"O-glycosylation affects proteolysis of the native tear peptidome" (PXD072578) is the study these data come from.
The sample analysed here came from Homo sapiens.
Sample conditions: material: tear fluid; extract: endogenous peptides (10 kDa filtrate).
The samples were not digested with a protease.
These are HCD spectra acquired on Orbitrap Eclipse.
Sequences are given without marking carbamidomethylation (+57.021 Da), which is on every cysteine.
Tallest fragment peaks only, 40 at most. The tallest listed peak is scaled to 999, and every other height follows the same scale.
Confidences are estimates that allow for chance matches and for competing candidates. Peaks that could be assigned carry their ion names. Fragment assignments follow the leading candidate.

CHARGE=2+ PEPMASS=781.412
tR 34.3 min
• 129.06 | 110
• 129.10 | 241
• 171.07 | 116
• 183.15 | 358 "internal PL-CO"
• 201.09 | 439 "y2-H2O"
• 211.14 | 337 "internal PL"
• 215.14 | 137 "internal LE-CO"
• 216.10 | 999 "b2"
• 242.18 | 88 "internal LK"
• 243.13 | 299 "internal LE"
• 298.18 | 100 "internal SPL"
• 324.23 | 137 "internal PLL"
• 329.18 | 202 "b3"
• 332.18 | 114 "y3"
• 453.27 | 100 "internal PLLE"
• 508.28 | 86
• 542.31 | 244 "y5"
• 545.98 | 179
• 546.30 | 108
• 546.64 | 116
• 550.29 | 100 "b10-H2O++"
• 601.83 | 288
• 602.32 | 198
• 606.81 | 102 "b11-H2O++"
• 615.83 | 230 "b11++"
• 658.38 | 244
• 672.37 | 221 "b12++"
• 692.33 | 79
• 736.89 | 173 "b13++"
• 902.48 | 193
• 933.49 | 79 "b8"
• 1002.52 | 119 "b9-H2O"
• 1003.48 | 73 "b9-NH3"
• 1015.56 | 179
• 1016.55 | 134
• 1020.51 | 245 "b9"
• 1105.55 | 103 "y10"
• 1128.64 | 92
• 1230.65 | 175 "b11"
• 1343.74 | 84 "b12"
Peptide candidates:
1) TNLKKCSTSPLLEA (0.99)
Cleavages seen: 8 of 13
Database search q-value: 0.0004
Protein: Lactotransferrin (LTF, P02788)
Stretches of unproven order: T1-N2, K5-T8, P10-L11